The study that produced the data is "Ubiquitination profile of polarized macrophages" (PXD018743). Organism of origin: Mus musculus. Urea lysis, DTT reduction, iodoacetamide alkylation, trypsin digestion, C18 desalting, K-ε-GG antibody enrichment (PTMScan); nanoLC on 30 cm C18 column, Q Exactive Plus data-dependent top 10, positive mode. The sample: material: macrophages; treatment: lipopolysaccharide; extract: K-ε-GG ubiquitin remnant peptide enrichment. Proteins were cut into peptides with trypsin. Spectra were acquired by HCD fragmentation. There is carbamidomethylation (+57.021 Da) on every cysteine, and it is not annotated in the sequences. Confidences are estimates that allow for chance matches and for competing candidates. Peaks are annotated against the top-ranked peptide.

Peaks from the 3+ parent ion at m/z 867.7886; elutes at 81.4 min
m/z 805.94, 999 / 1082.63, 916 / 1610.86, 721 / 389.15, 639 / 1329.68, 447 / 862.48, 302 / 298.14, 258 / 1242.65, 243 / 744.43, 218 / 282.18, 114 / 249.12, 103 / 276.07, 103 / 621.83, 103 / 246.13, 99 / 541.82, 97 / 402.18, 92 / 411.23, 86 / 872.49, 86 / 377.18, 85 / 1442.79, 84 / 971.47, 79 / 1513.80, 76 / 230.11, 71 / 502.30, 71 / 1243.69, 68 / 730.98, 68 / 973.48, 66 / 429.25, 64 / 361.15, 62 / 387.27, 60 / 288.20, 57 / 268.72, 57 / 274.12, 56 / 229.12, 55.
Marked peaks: 288.20 -> y2 +LR | 387.27 -> y3 +V | 502.30 -> y4 +D | 744.43 -> y5 +K(gg) | 872.49 -> y6 +Q | 1082.63 -> y8 +PL | 541.82 -> y8++ | 1242.65 -> y9 +C | 621.83 -> y9++ | 1329.68 -> y10 +S | 1442.79 -> y11 +L | 1513.80 -> y12 +A | 1610.86 -> y13 +P | 805.94 -> y13++ | 862.48 -> y14++ +L | 229.12 -> b2 +LD | 389.15 -> b3 +C | 973.48 -> b8-H2O | 361.15 -> a3 | 230.11 -> int QT | 246.13 -> int CL-CO | 249.12 -> int TF | 274.12 -> int CL | 276.07 -> int DC | 282.18 -> int LPA | 377.18 -> int QTF | 402.18 -> int CLQ | 429.25 -> int FLPA
Peptide: LDCLQTFLPALSCPLQK(gg)DVLR
Estimated confidence: near certain
Mods: a diglycine remnant of ubiquitin on K17
Molecular formula: C114H189N31O34S2
Precursor error: -0.6 ppm
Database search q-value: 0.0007
From protein: Exportin-T (Xpot, Q9CRT8)
Species: Mus musculus
Neutral mass: 2600.344 Da
Termini: one end was not made by the enzyme
Residues the ladder does not order: L1-D2, L4-F7, P14-L15, L20-R21